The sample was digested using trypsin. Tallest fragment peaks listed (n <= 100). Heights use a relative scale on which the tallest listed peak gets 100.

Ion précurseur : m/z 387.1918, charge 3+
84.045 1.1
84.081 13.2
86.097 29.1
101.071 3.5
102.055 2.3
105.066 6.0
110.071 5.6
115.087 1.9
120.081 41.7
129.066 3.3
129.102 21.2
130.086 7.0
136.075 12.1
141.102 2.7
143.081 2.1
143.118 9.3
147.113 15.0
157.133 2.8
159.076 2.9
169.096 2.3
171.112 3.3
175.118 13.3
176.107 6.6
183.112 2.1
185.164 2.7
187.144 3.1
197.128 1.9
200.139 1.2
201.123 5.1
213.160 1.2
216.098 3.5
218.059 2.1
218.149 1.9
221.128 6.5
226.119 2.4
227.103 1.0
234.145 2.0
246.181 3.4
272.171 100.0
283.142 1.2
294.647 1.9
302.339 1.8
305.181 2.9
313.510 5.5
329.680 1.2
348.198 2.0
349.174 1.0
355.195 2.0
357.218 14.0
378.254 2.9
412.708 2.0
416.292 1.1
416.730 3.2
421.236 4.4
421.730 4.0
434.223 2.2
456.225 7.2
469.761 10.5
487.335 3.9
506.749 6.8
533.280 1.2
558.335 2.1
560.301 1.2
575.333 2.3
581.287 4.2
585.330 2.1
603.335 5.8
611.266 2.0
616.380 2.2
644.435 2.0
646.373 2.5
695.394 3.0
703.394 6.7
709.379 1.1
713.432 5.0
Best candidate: FTSDKFESAK
Conf.: 99%
Elemental formula: C52H78N12O18; Error: -1.8 ppm; Intensity explained: 31%; Bond coverage: 9 of 9; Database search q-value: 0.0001; Observed mass: 1158.554 Da; Order not fixed by the main ion series: none
Ion assignments: y1 = 147.11 | y2 = 218.15 | y3 = 305.18 | y4 = 434.22 | y5 = 581.29 | y6 = 709.38 | y6^2 = 355.20 | y7^2 = 412.71 | y8^2 = 456.23 | y9^2 = 506.75 | y1-H2O = 129.10 | y1-NH3 = 130.09 | y2-H2O = 200.14 | y2-NH3 = 201.12 | a2 = 221.13 | Imm-E-H2O = 84.05 | Imm-K-NH3 = 84.08 | Imm-E = 102.06 | Imm-F = 120.08